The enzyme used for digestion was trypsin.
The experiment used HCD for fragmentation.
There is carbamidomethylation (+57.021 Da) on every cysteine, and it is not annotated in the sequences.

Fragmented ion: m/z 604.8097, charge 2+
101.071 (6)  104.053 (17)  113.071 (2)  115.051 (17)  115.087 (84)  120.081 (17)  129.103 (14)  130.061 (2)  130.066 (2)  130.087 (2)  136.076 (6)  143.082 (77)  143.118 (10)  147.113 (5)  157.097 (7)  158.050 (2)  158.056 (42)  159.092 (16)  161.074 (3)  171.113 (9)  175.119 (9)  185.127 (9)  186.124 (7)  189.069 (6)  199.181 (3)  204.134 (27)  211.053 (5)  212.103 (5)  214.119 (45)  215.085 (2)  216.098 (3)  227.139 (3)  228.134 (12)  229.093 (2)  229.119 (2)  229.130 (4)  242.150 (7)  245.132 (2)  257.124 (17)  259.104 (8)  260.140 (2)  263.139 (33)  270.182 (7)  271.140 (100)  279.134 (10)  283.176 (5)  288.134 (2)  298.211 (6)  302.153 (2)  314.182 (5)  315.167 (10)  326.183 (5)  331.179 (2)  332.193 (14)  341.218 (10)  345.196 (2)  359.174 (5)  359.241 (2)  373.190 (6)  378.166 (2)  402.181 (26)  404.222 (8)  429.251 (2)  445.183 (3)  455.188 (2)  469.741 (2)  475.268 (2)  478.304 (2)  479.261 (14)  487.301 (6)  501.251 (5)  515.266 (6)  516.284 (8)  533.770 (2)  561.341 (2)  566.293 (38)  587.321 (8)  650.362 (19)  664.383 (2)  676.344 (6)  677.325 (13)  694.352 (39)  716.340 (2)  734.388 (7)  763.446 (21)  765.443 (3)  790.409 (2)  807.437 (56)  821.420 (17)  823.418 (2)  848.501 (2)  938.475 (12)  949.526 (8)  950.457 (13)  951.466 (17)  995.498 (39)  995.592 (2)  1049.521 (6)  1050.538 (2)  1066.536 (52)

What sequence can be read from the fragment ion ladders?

Precursor neutral mass is 1207.605 Da (m/z 604.8097, charge state 2+).

The y series is read from the C-terminus and starts from water plus a proton (19.018):
y1 147.113: +128.095 = K
y2 204.134: +57.021 = G
y3 332.193: +128.059 = Q
y4 479.261: +147.068 = F
y5 566.293: +87.032 = S
y6 694.352: +128.059 = Q
y7 807.437: +113.085 = L/I
y8 938.475: +131.038 = M
y9 995.498: +57.023 = G
y10 1066.536: +71.038 = A
From the end of the y ladder to the whole peptide (MH+): 142.08 = a mass that would fit A + A

The b-ion series, read from the N-terminus, with a start of 1.007 (one proton):
b 143.082: +142.075 = a mass that would fit A + A
b 214.119: +71.037 = A
b 271.140: +57.021 = G
b 402.181: +131.041 = M
b 515.266: +113.085 = L/I

The steps fix (142.075 Da)AGMLQSFQGK, where a mass stands for residues that they leave open. L = Leu or Ile.

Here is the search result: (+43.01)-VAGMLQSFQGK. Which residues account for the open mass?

142.075: (+43.01)-V, 142.074 by calculation
Total: 1207.602 Da calculated, 1207.605 Da from the precursor.

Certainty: near certain, 99%
Peak assignments:
Q immonium: 101.071
M immonium: 104.053
a1: 115.087
F immonium: 120.081
y1-H2O: 129.103
y1-NH3: 130.087
b1: 143.082
y1: 147.113
internal-GM-CO: 161.074
a2: 186.124
internal-GM: 189.069
y2: 204.134
b2: 214.119
internal-QS: 216.098
internal-LQ: 242.150
internal-ML: 245.132
b3: 271.140
internal-GML: 302.153
y3-H2O: 314.182
y3-NH3: 315.167
y3: 332.193
internal-MLQ: 373.190
b4: 402.181
y7 2+: 404.222
y8 2+: 469.741
y4: 479.261
b5: 515.266
y10 2+: 533.770
y5: 566.293
y6-H2O: 676.344
y6-NH3: 677.325
y6: 694.352
y7-NH3: 790.409
y7: 807.437
y8: 938.475
y9: 995.498
y10: 1066.536